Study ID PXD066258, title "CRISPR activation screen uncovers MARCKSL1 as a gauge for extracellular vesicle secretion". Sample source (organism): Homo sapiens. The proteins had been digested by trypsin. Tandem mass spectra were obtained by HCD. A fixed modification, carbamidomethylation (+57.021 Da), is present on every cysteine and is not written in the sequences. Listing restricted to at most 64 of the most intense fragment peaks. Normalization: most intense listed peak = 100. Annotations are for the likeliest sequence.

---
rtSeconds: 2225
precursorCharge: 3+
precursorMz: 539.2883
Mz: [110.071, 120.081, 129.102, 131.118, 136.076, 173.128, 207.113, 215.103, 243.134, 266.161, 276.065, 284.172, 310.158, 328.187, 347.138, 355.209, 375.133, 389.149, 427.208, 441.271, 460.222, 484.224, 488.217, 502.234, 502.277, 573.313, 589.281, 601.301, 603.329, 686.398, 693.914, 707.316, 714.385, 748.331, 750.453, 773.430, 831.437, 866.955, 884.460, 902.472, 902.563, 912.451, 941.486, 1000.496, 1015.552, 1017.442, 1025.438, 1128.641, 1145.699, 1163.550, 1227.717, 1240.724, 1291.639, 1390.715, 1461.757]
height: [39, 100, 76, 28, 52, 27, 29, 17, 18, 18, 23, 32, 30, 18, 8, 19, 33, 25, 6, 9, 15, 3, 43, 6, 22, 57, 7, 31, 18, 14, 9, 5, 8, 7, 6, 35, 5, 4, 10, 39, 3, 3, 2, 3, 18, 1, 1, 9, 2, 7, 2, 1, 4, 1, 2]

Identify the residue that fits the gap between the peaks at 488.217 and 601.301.
The step is 113.084; leucine or isoleucine (L/I) has residue mass 113.084 and matches it.

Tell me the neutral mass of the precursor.
Applying (m/z − 1.00728) × 3 yields 1614.843 Da.

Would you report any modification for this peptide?
No modification to report.

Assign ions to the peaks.
284.172 y2 +HK, 355.209 y3 +A, 502.277 y4 +F, 573.313 y5 +A, 686.398 y6 +I, 773.430 y7 +S, 902.472 y8 +E, 1015.552 y9 +I, 1128.641 y10 +L, 1227.717 y11 +V, 389.149 b3 +LCD, 488.217 b4 +V, 601.301 b5 +L, 714.385 b6 +I, 129.102 y1-H2O, 266.161 y2-H2O, 884.460 y8-H2O, 912.451 b8-H2O, 460.222 a4, 215.103 internal DV, 243.134 internal IE, 276.065 internal CD, 328.187 internal DVL, 375.133 internal CDV, 427.208 internal AFAH, 441.271 internal DVLI, 110.071 imm. H, 120.081 imm. F

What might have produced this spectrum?
LCDVLIESIAFAHK
Chance of being right: 99%

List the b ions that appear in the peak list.
b3, b4, b5 and b6.

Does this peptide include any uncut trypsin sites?
None.